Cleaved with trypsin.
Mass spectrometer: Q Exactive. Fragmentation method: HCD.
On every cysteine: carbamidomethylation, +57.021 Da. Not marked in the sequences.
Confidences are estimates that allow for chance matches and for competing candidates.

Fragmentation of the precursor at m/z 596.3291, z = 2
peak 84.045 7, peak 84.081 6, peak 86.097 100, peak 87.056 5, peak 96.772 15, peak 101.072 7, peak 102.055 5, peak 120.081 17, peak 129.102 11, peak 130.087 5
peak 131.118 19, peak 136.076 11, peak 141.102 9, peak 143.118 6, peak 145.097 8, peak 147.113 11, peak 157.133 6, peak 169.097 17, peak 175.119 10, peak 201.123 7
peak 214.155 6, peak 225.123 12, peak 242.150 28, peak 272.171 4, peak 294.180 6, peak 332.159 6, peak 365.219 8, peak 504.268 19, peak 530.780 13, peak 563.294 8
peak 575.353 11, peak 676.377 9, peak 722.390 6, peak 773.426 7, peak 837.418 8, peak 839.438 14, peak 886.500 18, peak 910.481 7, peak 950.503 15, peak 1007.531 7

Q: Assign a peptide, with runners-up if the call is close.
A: IAPAYLFSGPR (0.99)

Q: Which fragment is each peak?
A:
175.119 y1+ +R
272.171 y2+ +P
563.294 y5+ +FSG
676.377 y6+ +L
839.438 y7+ +Y
910.481 y8+ +A
1007.531 y9+ +P
504.268 y9++
530.780 y10-H2O++
157.133 a2+
141.102 int. AP-CO
169.097 int. AP
332.159 int. PAY
86.097 imm L/I
120.081 imm F
136.076 imm Y